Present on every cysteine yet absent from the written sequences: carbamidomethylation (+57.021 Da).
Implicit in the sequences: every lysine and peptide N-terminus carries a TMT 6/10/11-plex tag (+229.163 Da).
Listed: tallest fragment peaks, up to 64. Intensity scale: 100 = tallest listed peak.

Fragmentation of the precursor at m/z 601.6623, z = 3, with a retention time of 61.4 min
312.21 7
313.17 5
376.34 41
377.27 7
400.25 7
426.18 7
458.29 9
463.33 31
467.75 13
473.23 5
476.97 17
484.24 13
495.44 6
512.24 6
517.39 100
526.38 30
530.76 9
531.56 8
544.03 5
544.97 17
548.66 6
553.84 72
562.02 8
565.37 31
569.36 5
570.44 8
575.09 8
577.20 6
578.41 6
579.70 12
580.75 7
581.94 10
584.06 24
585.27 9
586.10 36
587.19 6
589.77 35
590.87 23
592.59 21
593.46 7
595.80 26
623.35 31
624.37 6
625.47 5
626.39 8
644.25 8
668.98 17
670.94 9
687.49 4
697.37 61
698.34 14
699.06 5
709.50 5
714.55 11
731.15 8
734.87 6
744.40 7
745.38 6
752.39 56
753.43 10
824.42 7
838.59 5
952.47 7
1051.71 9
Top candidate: AVPEAPGTVECSK (0.99)
Theoretical neutral mass: 1801.9650 Da | Precursor error: +0.1 ppm | Share of listed intensity explained: 62% | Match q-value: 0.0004 | From protein: Rho GTPase-activating protein 31 (ARHGAP31, Q2M1Z3) | Organism: Homo sapiens | Precursor neutral mass: 1801.965 Da | Order taken from the database: A1-V2, P3-E4, P6-V9
Annotated peaks: y3++ at 312.21, y1+ at 376.34, y1+ isotope at 377.27, b2+ at 400.25, y2+ at 463.33, b8-H2O++ or y6-H2O++ at 467.75, b8++ or y6++ at 476.97, b9-H2O++ at 517.39, b9++ at 526.38, y8-H2O++ at 544.97, y8++ at 553.84, b10-H2O++ at 581.94, y9++ at 589.77, p-H2O+++ at 595.80, y3+ at 623.35, y3+ isotope at 624.37, b4+ at 626.39, b11++ at 670.94, b5+ at 697.37, b5+ isotope at 698.34, b12++ at 714.55, y4+ at 752.39, y4+ isotope at 753.43, b9+ at 1051.71

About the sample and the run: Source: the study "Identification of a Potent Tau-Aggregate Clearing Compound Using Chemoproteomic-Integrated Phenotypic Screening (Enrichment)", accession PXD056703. Origin (species): Homo sapiens. Chemoproteomic target identification for a tau-aggregate clearing compound: SH-SY5Y cells were treated with photoaffinity/alkyne probe compounds with or without excess competitor compound, and probe-labelled proteins were enriched and quantified by TMT multiplexing. The study aims to find the protein targets (e.g. ER thioredoxin-domain proteins) that mediate tau aggregate clearance. Live SH-SY5Y cells treated with probe (5 µM) ± competitor (25 µM) 30 min; lysis, CuAAC click to biotin-azide, MeOH/CHCl3 precipitation, reduction/alkylation, streptavidin enrichment, on-bead trypsin digestion, TMT labelling, fractionation; Orbitrap Fusion Lumos. The sample: strain: SH-SY5Y; material: cell lysate; extract: streptavidin enrichment of probe-labelled proteins. The proteins underwent trypsin digestion. Precursors were fragmented using CID; instrument: Orbitrap Fusion Lumos. Fragment tolerance: 0.5 m/z.